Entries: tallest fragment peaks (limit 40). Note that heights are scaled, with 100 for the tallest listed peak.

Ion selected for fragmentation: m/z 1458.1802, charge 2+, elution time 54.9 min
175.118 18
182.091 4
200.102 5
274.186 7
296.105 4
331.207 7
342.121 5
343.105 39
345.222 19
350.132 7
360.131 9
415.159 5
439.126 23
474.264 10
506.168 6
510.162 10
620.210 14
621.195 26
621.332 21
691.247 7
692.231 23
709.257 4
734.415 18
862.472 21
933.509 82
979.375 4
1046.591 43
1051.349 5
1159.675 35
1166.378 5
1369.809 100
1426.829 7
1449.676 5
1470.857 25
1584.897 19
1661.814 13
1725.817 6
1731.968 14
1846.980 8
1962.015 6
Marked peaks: 175.118: y1+, 182.091: b2-H2O+, 200.102: b2+, 274.186: y2+, 342.121: b3-H2O+, 343.105: b3-NH3+, 345.222: y3+, 350.132: internal-YDA, 360.131: b3+, 439.126: internal-C[Carbamidomethyl]YD, 474.264: y4+, 506.168: b4-NH3+, 510.162: internal-AC[Carbamidomethyl]YD, 620.210: b5-H2O+, 621.195: b5-NH3+, 621.332: y5+, 691.247: b6-H2O+, 692.231: b6-NH3+, 709.257: b6+, 734.415: y6+, 862.472: y7+, 933.509: y8+, 1046.591: y9+, 1051.349: b9-H2O+, 1159.675: y10+, 1166.378: b10-H2O+, 1369.809: y12+, 1449.676: precursor-NH3++, 1470.857: y13+, 1584.897: y14+, 1731.968: y15+, 1846.980: y16+, 1962.015: y17+
Candidate: QAC[Carbamidomethyl]YDAMNDDFNTPILIAQLFEAVR, probability 99%
Calculated monoisotopic mass: 2914.3630 Da; Precursor error: -5.9 ppm; Share of listed intensity explained: 94%; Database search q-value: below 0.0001; Protein: Cysteine--tRNA ligase (cysS, A5FHM5); Species: Flavobacterium johnsoniae; Measured neutral mass: 2914.346 Da

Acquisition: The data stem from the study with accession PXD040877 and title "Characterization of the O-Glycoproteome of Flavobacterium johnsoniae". Source organism: Flavobacterium johnsoniae UW101. Digestion: trypsin. MS instrument: Orbitrap Fusion Lumos.